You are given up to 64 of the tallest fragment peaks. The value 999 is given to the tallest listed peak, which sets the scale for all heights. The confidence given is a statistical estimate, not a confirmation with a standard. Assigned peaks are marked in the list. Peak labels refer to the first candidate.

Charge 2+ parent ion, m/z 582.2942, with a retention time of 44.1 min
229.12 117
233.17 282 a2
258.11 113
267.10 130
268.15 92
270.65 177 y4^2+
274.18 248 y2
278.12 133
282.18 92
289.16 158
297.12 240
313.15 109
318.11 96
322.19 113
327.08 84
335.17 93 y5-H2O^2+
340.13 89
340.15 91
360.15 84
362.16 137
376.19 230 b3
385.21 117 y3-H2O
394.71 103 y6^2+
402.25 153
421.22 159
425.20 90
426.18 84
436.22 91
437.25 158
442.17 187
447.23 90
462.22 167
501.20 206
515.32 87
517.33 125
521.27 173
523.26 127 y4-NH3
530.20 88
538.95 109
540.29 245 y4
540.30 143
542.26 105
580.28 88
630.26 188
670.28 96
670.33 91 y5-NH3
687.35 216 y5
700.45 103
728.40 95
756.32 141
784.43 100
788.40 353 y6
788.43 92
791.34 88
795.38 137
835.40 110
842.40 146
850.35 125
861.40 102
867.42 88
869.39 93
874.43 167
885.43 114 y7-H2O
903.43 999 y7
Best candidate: FLDTFHEVR - 98%
Modifications: none
Formula: C54H78N14O15
Theoretical neutral mass: 1162.5771 Da
Precursor mass error: -2.8 ppm
Intensity explained: 36%
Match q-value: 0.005
Precursor neutral mass: 1162.574 Da
Cleavage: one end was not made by the enzyme
Residues the ladder does not order: F1-L2, H6-E7, V8-R9

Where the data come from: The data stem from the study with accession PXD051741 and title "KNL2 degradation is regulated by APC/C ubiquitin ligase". The sample analysed here came from Arabidopsis thaliana. Conditions of this sample: extract: IgG bead affinity purification, in-gel tryptic digest. The sample was digested using trypsin. The experiment used maXis as its mass spectrometer.